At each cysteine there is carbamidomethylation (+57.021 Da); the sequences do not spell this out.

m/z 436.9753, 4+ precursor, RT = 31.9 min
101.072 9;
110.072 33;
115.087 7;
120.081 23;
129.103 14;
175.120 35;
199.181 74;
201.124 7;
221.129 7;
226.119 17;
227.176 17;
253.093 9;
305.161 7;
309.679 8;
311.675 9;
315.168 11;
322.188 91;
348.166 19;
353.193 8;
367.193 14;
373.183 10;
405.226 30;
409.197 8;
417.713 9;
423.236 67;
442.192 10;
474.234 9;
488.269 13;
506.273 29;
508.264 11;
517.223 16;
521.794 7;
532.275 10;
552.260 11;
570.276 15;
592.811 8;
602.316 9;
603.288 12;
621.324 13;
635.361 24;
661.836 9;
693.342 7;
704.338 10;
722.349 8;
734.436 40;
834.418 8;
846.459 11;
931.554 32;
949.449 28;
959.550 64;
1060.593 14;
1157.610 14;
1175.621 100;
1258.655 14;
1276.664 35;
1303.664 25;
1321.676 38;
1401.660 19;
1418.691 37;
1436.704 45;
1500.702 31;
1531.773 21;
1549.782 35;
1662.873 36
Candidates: {"LLDHRVPQTDM[+15.9949]TFR": 0.99}
PTMs: oxidation on M11
Monoisotopic mass: 1743.8726 Da
Share of listed intensity explained: 61%
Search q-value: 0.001
Organism: Homo sapiens
Measured neutral mass: 1743.872 Da
Fragment ions: 101.072 immonium Q, 110.072 immonium H, 120.081 immonium F, 175.120 y1, 199.181 a2, 226.119 internal-PQ, 227.176 b2, 253.093 internal-DH, 305.161 y2-17, 322.188 y2, 405.226 y3-18, 409.197 internal-DHR, 423.236 y3, 442.192 internal-PQTD, 506.273 y4-64, 508.264 internal-DHRV, 521.794 b9-18^2, 552.260 y4-18, 570.276 y4, 635.361 b5, 661.836 b11^2, 693.342 y11-18^2, 722.349 y6-64, 734.436 b6, 931.554 a8, 959.550 b8, 1060.593 b9, 1157.610 b10-18, 1175.621 b10, 1258.655 b11-64, 1500.702 y12-18

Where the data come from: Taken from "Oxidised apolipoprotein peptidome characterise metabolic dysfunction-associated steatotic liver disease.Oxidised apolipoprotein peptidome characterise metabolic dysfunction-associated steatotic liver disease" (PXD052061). Sampled organism(s): Homo sapiens. Sample conditions: material: serum. No protease was used to prepare these peptides. Run on Q Exactive.